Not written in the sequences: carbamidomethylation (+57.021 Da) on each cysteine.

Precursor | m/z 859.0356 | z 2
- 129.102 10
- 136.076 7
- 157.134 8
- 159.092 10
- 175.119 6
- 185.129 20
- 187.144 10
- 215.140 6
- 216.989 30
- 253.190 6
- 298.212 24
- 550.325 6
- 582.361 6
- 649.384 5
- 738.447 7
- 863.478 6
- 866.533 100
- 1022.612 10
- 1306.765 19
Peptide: ALIIGGGIGVPPLLEVAK
Confidence: very likely, 90%
Mods: none | Molecular formula: C81H141N19O21 | Monoisotopic mass: 1716.0549 Da | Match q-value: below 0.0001 | Protein match: Dihydroorotate dehydrogenase B (NAD(+)), electron transfer subunit (pyrK, Q8DTU9) | Protein positions: 109-126 | Protein's organism: Streptococcus mutans
Peak labels:
129.102 → y1-H2O
157.134 → a2
185.129 → b2
298.212 → b3
550.325 → int. PPLLE
582.361 → b7
866.533 → y8
1022.612 → y10
1306.765 → y14

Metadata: Material from Streptococcus mutans serotype C was analysed. Conditions of this sample: material: cytoplasmic membrane; medium: Terleckyj defined medium; genotype: sfp deletion. Protease used: trypsin. Instrument of acquisition: Q Exactive HF.